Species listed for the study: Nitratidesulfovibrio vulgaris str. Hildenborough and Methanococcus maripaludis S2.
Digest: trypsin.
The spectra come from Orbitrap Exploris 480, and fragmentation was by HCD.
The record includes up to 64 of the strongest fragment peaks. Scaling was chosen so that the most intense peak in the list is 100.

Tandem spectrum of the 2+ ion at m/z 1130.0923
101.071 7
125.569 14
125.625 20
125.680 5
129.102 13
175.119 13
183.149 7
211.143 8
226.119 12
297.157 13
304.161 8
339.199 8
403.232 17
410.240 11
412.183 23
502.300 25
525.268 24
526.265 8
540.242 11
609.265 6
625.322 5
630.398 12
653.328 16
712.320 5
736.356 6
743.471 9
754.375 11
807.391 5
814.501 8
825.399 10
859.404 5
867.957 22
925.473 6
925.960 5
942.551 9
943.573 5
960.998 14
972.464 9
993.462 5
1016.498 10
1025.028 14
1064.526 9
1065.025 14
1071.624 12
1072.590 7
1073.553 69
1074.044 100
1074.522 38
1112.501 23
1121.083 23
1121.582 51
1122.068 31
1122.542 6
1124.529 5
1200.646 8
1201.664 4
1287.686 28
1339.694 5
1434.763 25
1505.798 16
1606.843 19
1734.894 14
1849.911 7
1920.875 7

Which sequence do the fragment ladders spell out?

The precursor is at m/z 1130.0923, its charge is 2+, and its neutral mass is 2258.170 Da.

Stepping through the y ions from the C-terminus, beginning from water plus a proton (19.018):
y1 175.119: +156.101 = R
y2 304.161: +129.042 = E
y3 403.232: +99.071 = V
y4 502.300: +99.068 = V
y5 630.398: +128.098 = K
y6 743.471: +113.073 = L/I
y7 814.501: +71.030 = A
y 1200.646: +386.145 = a gap (residues unknown)
y 1287.686: +87.040 = S
y 1434.763: +147.077 = F
y 1505.798: +71.035 = A
y 1606.843: +101.045 = T
y 1734.894: +128.051 = possibly Q, or A + G (order not shown)
y 1849.911: +115.017 = D
Gap between the last y ion and the whole peptide (MH+): 409.27 = a gap (residues unknown)

b ions read from the N-terminal end; the starting point is a proton (1.007):
b2 211.143: +210.136 = possibly L/I + P (order not shown)
b3 339.199: +128.056 = Q
b4 410.240: +71.041 = A
b5 525.268: +115.028 = D
b 653.328: +128.060 = possibly Q, or A + G (order not shown)
b 754.375: +101.047 = T
b 825.399: +71.024 = A
b 972.464: +147.065 = F

Sequence with mass gaps: <gap 210.136>QAD<gap 128.060>TAFS<gap 386.145>ALKVVER. Mass does not tell L from I, so L stands for either.

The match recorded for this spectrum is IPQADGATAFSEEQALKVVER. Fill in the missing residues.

IP accounts for the 210.136 gap (calc. 210.137).
GA accounts for the 128.060 gap (calc. 128.059).
EEQ accounts for the 386.145 gap (calc. 386.144).
Total: 2258.154 Da calculated, 2258.170 Da from the precursor.

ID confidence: very high, 99%
Ions assigned: 101.071 [imm. Q], 175.119 [y1], 183.149 [a2], 211.143 [b2], 226.119 [int(PQ)], 297.157 [int(PQA)], 304.161 [y2], 339.199 [b3], 403.232 [y3], 410.240 [b4], 412.183 [int(PQAD)], 502.300 [y4], 525.268 [b5], 540.242 [int(PQADGA)], 630.398 [y5], 653.328 [b7], 736.356 [b8-H2O], 743.471 [y6], 754.375 [b8], 807.391 [b9-H2O], 814.501 [y7], 825.399 [b9], 867.957 [y16++], 925.473 [y17++], 960.998 [y18++], 972.464 [b10], 1016.498 [y19-NH3++], 1025.028 [y19++], 1064.526 [y20-H2O++], 1065.025 [y20-NH3++], 1071.624 [y9], 1073.553 [y20++], 1121.083 [precursor-H2O++], 1121.582 [precursor-NH3++], 1200.646 [y10], 1287.686 [y11], 1434.763 [y12], 1505.798 [y13], 1606.843 [y14], 1734.894 [y16], 1849.911 [y17]